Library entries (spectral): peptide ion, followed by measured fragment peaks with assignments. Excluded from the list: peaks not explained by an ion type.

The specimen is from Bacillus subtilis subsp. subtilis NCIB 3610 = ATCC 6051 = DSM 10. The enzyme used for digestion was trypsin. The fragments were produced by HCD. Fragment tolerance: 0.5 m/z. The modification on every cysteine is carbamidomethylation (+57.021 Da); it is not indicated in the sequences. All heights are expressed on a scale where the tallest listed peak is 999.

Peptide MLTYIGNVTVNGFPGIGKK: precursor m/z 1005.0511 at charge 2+
599.28 <999> y6
600.32 <453> y6 isotope
328.16 <424> b3-H2O
346.13 <394> b3
491.23 <352> b4-H2O
217.23 <294> a2
245.20 <282> b2
1117.63 <250> y11
332.27 <227> y3
917.50 <193> y9
509.21 <179> b4
481.20 <143> a4
803.42 <138> y8
492.28 <121> b4-H2O isotope
1016.51 <97> y10
502.34 <91> y5
883.45 <88> y17(2+)
746.35 <78> y7
581.27 <77> y6-H2O
594.25 <75> a5
694.80 <72> y14(2+)
510.17 <67> b4 isotope
Confidence: 99%

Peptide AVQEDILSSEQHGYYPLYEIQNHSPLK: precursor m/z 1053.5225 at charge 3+
357.16 <999> y3
299.23 <936> b3
444.25 <772> y4
543.18 <694> b5
980.33 <571> y16(2+)
1065.45 <546> y9
656.15 <376> b6
823.31 <364> y7
1066.43 <343> y9 isotope
1152.16 <320> y19(2+)
581.22 <315> y5
695.30 <298> y6
936.46 <275> y8
428.20 <265> b4
614.95 <264> y10(2+)
Confidence: 99%